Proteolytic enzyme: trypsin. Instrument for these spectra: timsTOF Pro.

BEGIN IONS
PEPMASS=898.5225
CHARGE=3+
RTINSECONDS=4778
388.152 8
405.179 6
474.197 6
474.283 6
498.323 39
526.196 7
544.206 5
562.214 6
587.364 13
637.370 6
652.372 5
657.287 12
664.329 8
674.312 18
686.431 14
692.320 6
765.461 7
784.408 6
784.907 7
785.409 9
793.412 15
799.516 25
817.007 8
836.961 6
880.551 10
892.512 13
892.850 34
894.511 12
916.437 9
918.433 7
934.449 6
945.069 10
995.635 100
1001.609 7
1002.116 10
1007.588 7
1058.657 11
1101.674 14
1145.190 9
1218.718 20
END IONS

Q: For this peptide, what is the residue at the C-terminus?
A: R, arginine.

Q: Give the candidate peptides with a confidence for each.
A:
  QEFSSLLEKPQLQGIPVLVLGNKR (confidence 99%)

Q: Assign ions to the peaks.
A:
388.15,b3-NH3
405.18,b3
474.20,b4-H2O
474.28,y4
498.32,y9²⁺
562.21,b5-NH3
587.36,y5
637.37,int. PQLQGI
664.33,a6
674.31,b6-H2O
686.43,y6
692.32,b6
784.41,b14-H2O²⁺
784.91,b14-NH3²⁺
785.41,b14-NH3²⁺ isotope
793.41,b14²⁺
799.52,y7
880.55,y16²⁺
892.51,precursor-H2O³⁺
892.85,precursor-NH3³⁺
916.44,b8-H2O
934.45,b8
945.07,y17²⁺
995.64,y9
1001.61,y18²⁺
1002.12,y18²⁺ isotope
1101.67,y20²⁺
1145.19,y21²⁺
1218.72,y22²⁺

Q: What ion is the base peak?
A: The peak at m/z 995.635 is y9: the last 9 residues (PVLVLGNKR), charge 1+.